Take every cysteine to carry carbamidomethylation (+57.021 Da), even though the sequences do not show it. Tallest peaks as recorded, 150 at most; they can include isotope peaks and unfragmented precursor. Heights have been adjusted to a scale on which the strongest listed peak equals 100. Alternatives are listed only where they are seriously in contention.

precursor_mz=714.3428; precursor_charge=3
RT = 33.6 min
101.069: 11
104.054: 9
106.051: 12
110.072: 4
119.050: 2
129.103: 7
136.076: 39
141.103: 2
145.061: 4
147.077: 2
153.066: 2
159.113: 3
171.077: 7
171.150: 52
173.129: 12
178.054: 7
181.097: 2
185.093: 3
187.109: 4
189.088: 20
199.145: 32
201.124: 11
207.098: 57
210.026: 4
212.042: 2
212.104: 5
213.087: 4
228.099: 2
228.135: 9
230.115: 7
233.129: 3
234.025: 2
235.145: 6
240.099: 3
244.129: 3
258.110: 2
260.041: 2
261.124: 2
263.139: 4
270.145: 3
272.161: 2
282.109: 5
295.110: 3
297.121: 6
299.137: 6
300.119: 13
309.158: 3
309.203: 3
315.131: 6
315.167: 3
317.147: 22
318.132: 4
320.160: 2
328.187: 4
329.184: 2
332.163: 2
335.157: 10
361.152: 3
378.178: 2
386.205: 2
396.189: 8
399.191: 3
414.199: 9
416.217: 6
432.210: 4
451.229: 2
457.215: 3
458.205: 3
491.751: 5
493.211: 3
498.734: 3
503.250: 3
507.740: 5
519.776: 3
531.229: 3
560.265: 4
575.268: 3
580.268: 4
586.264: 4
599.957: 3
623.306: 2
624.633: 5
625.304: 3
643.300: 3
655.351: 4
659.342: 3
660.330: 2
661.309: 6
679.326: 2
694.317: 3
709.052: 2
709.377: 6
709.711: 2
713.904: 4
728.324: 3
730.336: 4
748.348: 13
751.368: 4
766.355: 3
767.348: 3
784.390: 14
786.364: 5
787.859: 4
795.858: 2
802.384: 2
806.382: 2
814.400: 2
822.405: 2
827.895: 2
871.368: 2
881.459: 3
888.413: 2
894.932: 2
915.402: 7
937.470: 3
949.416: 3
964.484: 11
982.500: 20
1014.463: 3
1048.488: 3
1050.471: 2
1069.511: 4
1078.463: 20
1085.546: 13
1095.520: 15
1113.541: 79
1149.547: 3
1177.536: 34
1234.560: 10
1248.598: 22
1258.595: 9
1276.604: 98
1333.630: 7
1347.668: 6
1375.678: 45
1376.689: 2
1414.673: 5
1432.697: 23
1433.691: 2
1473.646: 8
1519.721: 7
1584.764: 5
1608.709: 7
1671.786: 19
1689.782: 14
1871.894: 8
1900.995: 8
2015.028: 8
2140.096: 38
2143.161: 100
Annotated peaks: 1276.60 (b11), 1113.54 (b10), 207.10 (y2), 171.15 (a2), 1375.68 (b12), 136.08 (immonium Y), 199.15 (b2), 1432.70 (b13), 317.15 (y3-H2O), 189.09 (y2-H2O), 982.50 (b9), 1095.52 (b10-H2O), 784.39 (b7), 1689.78 (b16-H2O), 1085.55 (a10), 748.35 (y8-H2O), 106.05 (y1), 964.48 (b9-H2O), 335.16 (y3), 228.14 (VQ internal), 1258.60 (b11-H2O), 104.05 (immonium M), 1519.72 (b14), 230.12 (QT internal), 416.22 (y4-H2O), 1347.67 (a12), 235.15 (YV-CO internal), 1414.67 (b13-H2O), 212.10 (QT-H2O internal), 491.75 (b9^2+), 187.11 (SV internal), 145.06 (GS internal), 328.19 (b3), 655.35 (b6), 318.13 (y3-NH3), 751.37 (b14-H2O^2+), 263.14 (YV internal), 766.36 (y8), 315.17 (SVQ internal), 503.25 (y5-H2O), 159.11 (SV-CO internal), 881.46 (b8), 457.22 (EGNR internal), 493.21 (PTMY internal), 295.11 (MY internal), 244.13 (VGS internal), 802.38 (b15-NH3^2+), 329.18 (VQT internal), 1376.69 (b12 13C), 320.16 (YVG internal), 679.33 (b12-H2O^2+), 894.93 (b17-H2O^2+), 1433.69 (b13 13C)
Putative peptide: VVEGNREPTMYVGSTSVQTS (prob. 99%)
Mods: none; Formula: C89H145N25O34S; Share of listed intensity explained: 54%; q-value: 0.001; Protein match: Complement C1s subcomponent (C1S, P09871); Protein positions: 476-495; Neutral mass: 2140.007 Da

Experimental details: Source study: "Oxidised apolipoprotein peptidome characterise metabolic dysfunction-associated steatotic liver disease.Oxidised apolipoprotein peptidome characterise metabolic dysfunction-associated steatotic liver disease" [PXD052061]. organism=Homo sapiens. Sample details: material: serum. No enzymatic digestion preceded the measurement of these peptides. Instrument | Q Exactive.